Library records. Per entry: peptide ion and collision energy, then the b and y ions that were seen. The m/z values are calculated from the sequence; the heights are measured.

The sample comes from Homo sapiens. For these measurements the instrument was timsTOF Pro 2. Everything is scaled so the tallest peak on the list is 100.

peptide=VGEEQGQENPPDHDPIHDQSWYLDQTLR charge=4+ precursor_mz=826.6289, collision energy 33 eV
286.140  62% "b3", 389.251  37% "y3", 415.182  38% "b4", 517.309  100% "y4",
543.241  38% "b5", 632.336  34% "y5", 709.303  89% "b13++", 728.321  38% "b7",
857.364  42% "b8", 908.484  15% "y7", 971.406  17% "b9", 1105.473  35% "b20++"

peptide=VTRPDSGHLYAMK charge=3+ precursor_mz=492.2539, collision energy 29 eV
278.153  41% "y2", 349.190  19% "y3", 357.224  14% "b3", 381.702  27% "y6++",
410.213  17% "y7++", 425.712  100% "b8++", 453.729  39% "y8++", 482.254  37% "b9++",
512.254  32% "y4", 559.769  29% "y10++", 563.786  32% "b10++", 569.304  28% "b5",
599.304  61% "b11++", 625.338  18% "y5", 656.336  10% "b6", 688.343  27% "y12++",
713.358  48% "b7", 819.418  21% "y7", 850.417  22% "b8"

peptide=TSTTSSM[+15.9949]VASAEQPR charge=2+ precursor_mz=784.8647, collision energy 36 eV
272.172  100% "y2", 391.182  21% "b4", 400.230  50% "y3", 478.214  33% "b5",
529.273  45% "y4", 565.246  29% "b6", 600.310  44% "y5", 687.342  55% "y6",
712.282  29% "b7", 758.379  44% "y7", 811.350  41% "b8", 857.448  59% "y8",
882.387  35% "b9", 1004.483  28% "y9", 1091.515  13% "y10", 1178.547  29% "y11"

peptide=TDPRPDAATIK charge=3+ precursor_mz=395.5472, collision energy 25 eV
260.197  11% "y2", 358.203  26% "y7++", 361.245  20% "y3", 432.282  26% "y4",
470.236  11% "b4", 484.780  100% "y9++", 503.319  4% "y5", 542.293  17% "y10++",
682.315  22% "b6", 715.398  5% "y7"

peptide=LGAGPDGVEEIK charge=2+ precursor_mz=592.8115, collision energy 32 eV
242.150  11% "b3", 260.197  46% "y2", 299.171  26% "b4", 389.239  22% "y3",
511.251  11% "b6", 518.282  25% "y4", 568.273  4% "b7", 617.350  12% "y5",
674.372  20% "y6", 789.399  32% "y7", 886.452  100% "y8", 925.426  14% "b10",
943.473  16% "y9", 1014.510  15% "y10", 1071.532  23% "y11"

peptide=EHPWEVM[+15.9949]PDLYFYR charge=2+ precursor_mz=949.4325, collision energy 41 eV
267.109  58% "b2", 364.162  31% "b3", 485.251  42% "y3", 550.241  38% "b4",
648.314  12% "y4", 679.283  37% "b5", 761.398  100% "y5", 778.352  51% "b6",
876.425  70% "y6", 925.387  26% "b7", 973.478  13% "y7", 1022.440  12% "b8",
1120.513  26% "y8", 1137.467  12% "b9", 1348.624  56% "y10"

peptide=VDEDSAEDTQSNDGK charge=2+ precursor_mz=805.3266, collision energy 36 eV
215.103  19% "b2", 319.161  60% "y3", 344.145  38% "b3", 433.204  67% "y4",
459.172  47% "b4", 520.236  57% "y5", 546.204  100% "b5", 617.241  46% "b6",
648.295  9% "y6", 746.284  70% "b7", 749.342  43% "y7", 861.311  26% "b8",
864.369  60% "y8", 962.359  18% "b9", 993.412  37% "y9", 1064.449  23% "y10",
1090.417  17% "b10", 1151.481  9% "y11", 1266.508  32% "y12"

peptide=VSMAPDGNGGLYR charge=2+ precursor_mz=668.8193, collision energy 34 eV
318.148  43% "b3", 338.182  40% "y2", 389.185  91% "b4", 451.266  26% "y3",
486.238  11% "b5", 508.288  36% "y4", 565.309  56% "y5", 679.352  25% "y6",
736.374  34% "y7", 772.329  10% "b8", 851.401  10% "y8", 948.453  100% "y9",
1019.490  38% "y10"

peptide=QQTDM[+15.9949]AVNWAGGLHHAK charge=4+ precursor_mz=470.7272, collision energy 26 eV
355.209  48% "y3", 395.720  98% "y8++", 473.199  74% "b4", 545.781  83% "y10++",
605.352  81% "y5", 620.234  17% "b5", 691.272  100% "b6", 719.395  17% "y7",
790.432  69% "y8"

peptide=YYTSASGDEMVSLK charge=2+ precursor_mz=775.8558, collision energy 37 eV
260.197  10% "y2", 327.134  94% "b2", 347.229  83% "y3", 428.182  74% "b3",
446.297  52% "y4", 515.214  33% "b4", 586.251  19% "b5", 673.283  51% "b6",
706.380  93% "y6", 730.304  8% "b7", 821.407  9% "y7", 845.331  29% "b8",
878.429  65% "y8", 965.461  100% "y9", 974.374  15% "b9", 1036.498  42% "y10",
1123.530  59% "y11", 1224.578  18% "y12", 1387.641  18% "y13"

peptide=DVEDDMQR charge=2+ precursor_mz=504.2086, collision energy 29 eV
303.178  47% "y2", 434.218  65% "y3", 549.245  41% "y4", 664.272  50% "y5",
793.315  100% "y6"

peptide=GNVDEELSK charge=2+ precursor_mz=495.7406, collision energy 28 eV
234.145  5% "y2", 271.140  5% "b3", 347.229  22% "y3", 476.271  28% "y4",
605.314  43% "y5", 644.252  5% "b6", 720.341  100% "y6", 819.409  19% "y7"

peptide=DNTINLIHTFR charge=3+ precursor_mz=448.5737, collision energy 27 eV
280.651  53% "y4++", 322.187  41% "y2", 331.125  72% "b3", 337.193  37% "y5++",
423.235  65% "y3", 450.756  73% "y7++", 507.298  51% "y8++", 560.294  100% "y4",
673.378  23% "y5", 786.462  41% "y6", 900.505  10% "y7"

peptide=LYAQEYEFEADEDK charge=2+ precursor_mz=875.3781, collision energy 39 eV
277.155  100% "b2", 348.192  62% "b3", 391.182  68% "y3", 476.250  10% "b4",
506.209  77% "y4", 577.246  40% "y5", 605.293  26% "b5", 706.289  11% "y6",
768.356  11% "b6", 853.357  52% "y7", 897.399  25% "b7", 982.400  28% "y8",
1145.463  11% "y9"